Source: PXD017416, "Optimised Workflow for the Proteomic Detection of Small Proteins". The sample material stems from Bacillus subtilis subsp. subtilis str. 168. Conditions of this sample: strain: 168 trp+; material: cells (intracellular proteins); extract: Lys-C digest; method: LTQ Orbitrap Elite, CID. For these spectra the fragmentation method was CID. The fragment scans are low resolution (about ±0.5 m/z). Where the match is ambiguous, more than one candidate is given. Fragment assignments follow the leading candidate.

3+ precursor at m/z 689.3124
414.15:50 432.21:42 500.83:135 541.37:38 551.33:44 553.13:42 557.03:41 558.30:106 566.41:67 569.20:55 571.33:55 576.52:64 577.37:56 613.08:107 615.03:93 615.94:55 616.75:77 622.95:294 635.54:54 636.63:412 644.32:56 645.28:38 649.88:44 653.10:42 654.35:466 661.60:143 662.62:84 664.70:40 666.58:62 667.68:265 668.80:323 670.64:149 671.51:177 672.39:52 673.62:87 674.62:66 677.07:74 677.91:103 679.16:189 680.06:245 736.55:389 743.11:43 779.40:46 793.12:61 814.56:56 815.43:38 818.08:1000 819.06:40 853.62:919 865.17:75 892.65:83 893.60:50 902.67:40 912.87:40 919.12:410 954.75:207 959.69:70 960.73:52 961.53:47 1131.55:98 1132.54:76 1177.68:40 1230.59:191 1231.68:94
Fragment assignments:
- y8++, 500.83
- y9++, 558.30
- y10++, 615.03
- y11++, 679.16
- y12++, 736.55
- y13++, 818.08
- y14++, 853.62
- y15++, 919.12
- y15+++, 613.08
- y16++, 954.75
- y16+++, 636.63
- b5, 432.21
- y4-H2O, 571.33
- b5-H2O, 414.15
- y17+++ or y11-NH3++, 670.64
Suggested sequence: GTAMAYDQIDGAPE[Carbamidomethyl]ERER, 0.30; GTAMAYDQIDGAPEE[Carbamidomethyl]RER, 0.20; GTAMAYDQIDGAPEERE[Carbamidomethyl]R, 0.20
Too few site-determining ions to place the modification firmly.
Neutral mass: 2064.915 Da